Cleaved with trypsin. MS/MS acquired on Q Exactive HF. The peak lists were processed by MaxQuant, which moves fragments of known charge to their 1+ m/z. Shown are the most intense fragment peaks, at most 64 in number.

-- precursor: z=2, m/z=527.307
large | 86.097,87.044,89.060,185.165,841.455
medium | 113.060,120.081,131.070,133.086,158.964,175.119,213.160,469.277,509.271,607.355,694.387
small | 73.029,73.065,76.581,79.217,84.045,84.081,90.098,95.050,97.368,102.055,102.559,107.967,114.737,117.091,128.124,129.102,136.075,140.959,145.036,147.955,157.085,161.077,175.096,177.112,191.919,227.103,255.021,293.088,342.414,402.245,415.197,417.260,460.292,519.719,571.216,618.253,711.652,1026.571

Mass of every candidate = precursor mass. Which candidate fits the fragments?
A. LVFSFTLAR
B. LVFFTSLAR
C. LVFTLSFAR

A = LVFSFTLAR.

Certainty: very high
Fragment assignments: 175.119 y1, 460.292 y4, 607.355 y5, 694.387 y6, 841.455 y7, 213.160 b2, 185.165 a2, 86.097 Imm-L/I, 120.081 Imm-F